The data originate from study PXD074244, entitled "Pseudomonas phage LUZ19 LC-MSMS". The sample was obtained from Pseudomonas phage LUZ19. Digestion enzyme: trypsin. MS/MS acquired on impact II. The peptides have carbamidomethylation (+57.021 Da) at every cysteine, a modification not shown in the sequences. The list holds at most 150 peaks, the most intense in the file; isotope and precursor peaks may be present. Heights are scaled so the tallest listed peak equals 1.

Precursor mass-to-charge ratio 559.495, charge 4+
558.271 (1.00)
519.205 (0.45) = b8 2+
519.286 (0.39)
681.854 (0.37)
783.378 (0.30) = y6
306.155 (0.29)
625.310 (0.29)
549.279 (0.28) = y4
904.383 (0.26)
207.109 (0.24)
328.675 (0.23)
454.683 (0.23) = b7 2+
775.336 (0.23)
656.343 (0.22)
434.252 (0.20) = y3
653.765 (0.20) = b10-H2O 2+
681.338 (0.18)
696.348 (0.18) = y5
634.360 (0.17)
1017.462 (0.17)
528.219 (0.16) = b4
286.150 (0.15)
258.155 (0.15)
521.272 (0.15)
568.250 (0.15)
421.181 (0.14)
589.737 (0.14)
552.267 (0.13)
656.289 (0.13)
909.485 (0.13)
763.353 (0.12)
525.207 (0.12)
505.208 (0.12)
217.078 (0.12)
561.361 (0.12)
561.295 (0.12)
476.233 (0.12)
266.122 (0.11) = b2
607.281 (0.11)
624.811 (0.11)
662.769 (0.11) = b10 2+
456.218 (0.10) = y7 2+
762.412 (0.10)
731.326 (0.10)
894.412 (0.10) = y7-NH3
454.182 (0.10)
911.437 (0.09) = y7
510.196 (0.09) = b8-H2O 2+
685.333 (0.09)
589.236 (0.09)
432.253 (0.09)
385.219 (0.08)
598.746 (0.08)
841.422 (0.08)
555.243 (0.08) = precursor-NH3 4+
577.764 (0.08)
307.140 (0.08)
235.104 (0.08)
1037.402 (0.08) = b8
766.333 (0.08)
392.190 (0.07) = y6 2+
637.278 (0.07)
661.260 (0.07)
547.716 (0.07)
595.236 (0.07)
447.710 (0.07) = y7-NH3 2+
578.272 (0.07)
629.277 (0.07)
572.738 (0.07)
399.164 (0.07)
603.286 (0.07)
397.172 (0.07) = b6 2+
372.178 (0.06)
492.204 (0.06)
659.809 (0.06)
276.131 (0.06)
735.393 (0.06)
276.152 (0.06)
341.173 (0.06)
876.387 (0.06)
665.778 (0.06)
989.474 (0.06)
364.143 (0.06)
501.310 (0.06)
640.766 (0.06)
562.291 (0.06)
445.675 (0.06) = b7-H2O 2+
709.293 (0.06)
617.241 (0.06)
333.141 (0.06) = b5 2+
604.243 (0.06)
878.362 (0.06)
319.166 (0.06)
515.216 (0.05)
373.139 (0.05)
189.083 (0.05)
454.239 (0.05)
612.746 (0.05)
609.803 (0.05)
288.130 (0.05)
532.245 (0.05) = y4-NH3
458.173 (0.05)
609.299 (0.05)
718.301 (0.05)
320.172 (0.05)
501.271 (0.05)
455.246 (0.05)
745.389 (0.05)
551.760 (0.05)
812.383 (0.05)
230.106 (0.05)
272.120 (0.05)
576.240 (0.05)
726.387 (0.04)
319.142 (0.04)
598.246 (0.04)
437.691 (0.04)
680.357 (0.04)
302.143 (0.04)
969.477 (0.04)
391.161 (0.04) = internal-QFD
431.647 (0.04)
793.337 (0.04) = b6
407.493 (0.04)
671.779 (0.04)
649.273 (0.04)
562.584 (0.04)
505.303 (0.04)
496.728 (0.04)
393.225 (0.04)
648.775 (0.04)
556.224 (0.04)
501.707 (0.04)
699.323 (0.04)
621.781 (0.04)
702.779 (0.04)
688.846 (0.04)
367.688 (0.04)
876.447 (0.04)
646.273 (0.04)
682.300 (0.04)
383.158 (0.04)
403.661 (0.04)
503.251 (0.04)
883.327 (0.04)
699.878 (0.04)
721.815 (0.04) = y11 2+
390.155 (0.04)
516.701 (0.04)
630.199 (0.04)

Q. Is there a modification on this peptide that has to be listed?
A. No.

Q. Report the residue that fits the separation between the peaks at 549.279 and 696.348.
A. Delta = 147.069; match: phenylalanine (F) (residue mass 147.068).

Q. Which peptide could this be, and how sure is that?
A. HQFDHQDEWTQSFDMRK
Match confidence: 99%
Other candidates: none

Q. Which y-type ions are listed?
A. y3, y4, y5, y6, y7 and y11.

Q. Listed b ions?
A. b2, b4, b5, b6, b7, b8 and b10.

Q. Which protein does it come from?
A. Major capsid protein (gp32, A9J7B7), residues 96 to 112.